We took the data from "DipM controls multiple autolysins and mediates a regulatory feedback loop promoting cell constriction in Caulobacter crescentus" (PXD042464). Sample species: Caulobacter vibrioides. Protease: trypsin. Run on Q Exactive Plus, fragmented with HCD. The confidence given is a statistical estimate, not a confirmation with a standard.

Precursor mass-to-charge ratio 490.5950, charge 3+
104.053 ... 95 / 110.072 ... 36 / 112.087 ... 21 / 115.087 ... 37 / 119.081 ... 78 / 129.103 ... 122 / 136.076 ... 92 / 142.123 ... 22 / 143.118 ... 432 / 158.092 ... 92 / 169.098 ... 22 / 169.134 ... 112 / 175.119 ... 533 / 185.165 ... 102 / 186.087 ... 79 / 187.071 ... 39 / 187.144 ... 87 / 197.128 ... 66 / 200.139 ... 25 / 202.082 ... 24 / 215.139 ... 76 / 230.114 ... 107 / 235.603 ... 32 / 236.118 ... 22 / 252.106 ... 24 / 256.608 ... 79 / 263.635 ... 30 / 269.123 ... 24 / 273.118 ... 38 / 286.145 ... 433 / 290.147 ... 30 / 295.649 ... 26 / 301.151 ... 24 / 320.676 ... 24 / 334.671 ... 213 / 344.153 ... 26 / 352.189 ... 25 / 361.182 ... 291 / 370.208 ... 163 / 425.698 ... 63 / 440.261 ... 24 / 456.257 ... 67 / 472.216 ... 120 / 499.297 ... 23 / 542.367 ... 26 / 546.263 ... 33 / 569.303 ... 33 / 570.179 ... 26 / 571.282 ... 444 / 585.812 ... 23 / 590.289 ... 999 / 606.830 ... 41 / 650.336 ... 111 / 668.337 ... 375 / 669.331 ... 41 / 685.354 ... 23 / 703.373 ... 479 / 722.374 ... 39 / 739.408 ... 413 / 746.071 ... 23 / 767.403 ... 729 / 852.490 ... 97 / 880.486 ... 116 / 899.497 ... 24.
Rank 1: [Carbamidomethyl]-LERDPVITQADR
Probability correct: 0.75
Assignments:
104.053 ... 95 (?) / 110.072 ... 36 (?) / 112.087 ... 21 (imm R-17) / 115.087 ... 37 (?) / 119.081 ... 78 (?) / 129.103 ... 122 (?) / 136.076 ... 92 (?) / 142.123 ... 22 (?) / 143.118 ... 432 (a1) / 158.092 ... 92 (y1-17) / 169.098 ... 22 (?) / 169.134 ... 112 (int(PV-28)) / 175.119 ... 533 (y1) / 185.165 ... 102 (?) / 186.087 ... 79 (?) / 187.071 ... 39 (int(AD)) / 187.144 ... 87 (int(IT-28)) / 197.128 ... 66 (int(PV)) / 200.139 ... 25 (?) / 202.082 ... 24 (?) / 215.139 ... 76 (int(IT)) / 230.114 ... 107 (int(TQ)) / 235.603 ... 32 (?) / 236.118 ... 22 (y4-18(2+)) / 252.106 ... 24 (?) / 256.608 ... 79 (?) / 263.635 ... 30 (?) / 269.123 ... 24 (?) / 273.118 ... 38 (y2-17) / 286.145 ... 433 (b4(2+)) / 290.147 ... 30 (y2) / 295.649 ... 26 (y5(2+)) / 301.151 ... 24 (int(TQA)) / 320.676 ... 24 (?) / 334.671 ... 213 (b5(2+)) / 344.153 ... 26 (y3-17) / 352.189 ... 25 (y6(2+)) / 361.182 ... 291 (y3) / 370.208 ... 163 (?) / 425.698 ... 63 (?) / 440.261 ... 24 (?) / 456.257 ... 67 (b3) / 472.216 ... 120 (y4-17) / 499.297 ... 23 (?) / 542.367 ... 26 (?) / 546.263 ... 33 (?) / 569.303 ... 33 (?) / 570.179 ... 26 (?) / 571.282 ... 444 (b4) / 585.812 ... 23 (y10(2+)) / 590.289 ... 999 (y5) / 606.830 ... 41 (?) / 650.336 ... 111 (y11(2+)) / 668.337 ... 375 (b5) / 669.331 ... 41 (?) / 685.354 ... 23 (?) / 703.373 ... 479 (y6) / 722.374 ... 39 (?) / 739.408 ... 413 (a6) / 746.071 ... 23 (?) / 767.403 ... 729 (b6) / 852.490 ... 97 (a7) / 880.486 ... 116 (b7) / 899.497 ... 24 (y8).